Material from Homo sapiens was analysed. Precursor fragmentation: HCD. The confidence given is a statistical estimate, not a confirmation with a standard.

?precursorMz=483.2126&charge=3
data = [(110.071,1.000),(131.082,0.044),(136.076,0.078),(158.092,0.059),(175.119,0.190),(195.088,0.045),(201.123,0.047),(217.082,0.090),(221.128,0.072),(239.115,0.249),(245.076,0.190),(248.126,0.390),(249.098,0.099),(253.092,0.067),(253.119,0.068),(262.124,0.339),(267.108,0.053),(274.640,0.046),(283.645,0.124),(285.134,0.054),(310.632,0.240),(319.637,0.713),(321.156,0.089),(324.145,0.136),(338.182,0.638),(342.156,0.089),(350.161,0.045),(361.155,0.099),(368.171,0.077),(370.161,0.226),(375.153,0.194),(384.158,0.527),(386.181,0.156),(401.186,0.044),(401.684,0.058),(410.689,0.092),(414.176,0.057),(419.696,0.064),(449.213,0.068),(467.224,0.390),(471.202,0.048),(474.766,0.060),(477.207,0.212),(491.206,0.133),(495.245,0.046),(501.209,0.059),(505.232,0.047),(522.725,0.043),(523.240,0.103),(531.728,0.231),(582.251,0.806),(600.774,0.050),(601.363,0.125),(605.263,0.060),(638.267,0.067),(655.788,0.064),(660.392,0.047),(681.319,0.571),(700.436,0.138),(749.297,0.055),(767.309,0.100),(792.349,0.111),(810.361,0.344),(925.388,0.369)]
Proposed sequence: HTFHDEVDEYR
Estimated confidence: 99%
Theoretical neutral mass: 1446.6164 Da
Protein: DNA-dependent metalloprotease SPRTN (SPRTN, Q9H040)
Position in protein: 153-163
Taxon: Homo sapiens
Order taken from the database: none
Peaks accounted for: 175.119 y1; 338.182 y2; 467.224 y3; 582.251 y4; 681.319 y5; 810.361 y6; 925.388 y7; 531.728 y8++; 605.263 y9++; 655.788 y10++; 239.115 b2; 386.181 b3; 523.240 b4; 262.124 b4++; 638.267 b5; 319.637 b5++; 767.309 b6; 384.158 b6++; 491.206 b8++; 158.092 y1-NH3; 321.156 y2-NH3; 449.213 y3-H2O; 792.349 y6-H2O; 522.725 y8-H2O++; 368.171 b3-H2O; 505.232 b4-H2O; 253.119 b4-H2O++; 310.632 b5-H2O++; 749.297 b6-H2O; 375.153 b6-H2O++; 495.245 a4; 477.207 precursor-H2O+++; 217.082 int. DE-CO; 245.076 int. DE; 253.092 int. HD; 285.134 int. FH; 501.209 int. TFHD; 110.071 imm H; 136.076 imm Y